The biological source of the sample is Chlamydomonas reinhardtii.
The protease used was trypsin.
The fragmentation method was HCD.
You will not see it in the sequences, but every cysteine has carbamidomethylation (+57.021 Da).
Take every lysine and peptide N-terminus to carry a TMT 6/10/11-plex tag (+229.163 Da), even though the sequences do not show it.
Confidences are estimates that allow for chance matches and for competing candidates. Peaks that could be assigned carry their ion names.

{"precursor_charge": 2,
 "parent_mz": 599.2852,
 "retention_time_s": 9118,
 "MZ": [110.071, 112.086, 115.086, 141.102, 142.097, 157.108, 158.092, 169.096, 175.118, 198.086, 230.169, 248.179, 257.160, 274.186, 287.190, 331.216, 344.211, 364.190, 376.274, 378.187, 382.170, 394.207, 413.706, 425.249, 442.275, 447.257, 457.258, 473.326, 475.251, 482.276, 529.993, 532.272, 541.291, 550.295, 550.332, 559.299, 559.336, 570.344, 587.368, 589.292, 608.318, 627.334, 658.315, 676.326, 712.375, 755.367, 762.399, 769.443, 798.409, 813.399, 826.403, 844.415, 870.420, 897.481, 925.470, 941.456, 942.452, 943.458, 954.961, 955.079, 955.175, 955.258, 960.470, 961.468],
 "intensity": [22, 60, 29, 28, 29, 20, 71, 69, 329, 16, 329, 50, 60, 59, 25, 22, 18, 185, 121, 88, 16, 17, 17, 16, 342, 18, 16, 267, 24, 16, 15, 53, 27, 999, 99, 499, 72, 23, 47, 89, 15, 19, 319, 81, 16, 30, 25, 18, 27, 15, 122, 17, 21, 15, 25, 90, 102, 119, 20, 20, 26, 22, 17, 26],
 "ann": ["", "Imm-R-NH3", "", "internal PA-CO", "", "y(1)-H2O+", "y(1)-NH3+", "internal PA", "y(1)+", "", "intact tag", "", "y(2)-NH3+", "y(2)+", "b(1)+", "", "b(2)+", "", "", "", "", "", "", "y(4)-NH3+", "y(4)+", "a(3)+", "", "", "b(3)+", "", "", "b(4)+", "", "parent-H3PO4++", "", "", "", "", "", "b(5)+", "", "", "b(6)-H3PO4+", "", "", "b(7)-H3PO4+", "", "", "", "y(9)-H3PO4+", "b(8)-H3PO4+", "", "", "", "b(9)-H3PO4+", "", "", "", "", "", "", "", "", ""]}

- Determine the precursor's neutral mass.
  1196.556 Da, from (m/z − 1.00728) × 2.

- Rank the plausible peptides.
  GGMGGS[+79.9663]PAVR, very strong, 99%

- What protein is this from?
  Coiled-coil domain-containing protein 39 (CCDC39, A8IQE0), residues 879 to 888; the same sequence is also encoded elsewhere (other genes: 1).

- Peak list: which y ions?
  y1, y2 and y4.

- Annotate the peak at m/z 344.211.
  m/z 344.211: b(2)+, the first 2 residues (GG), charge 1+.

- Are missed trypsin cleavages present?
  None were missed.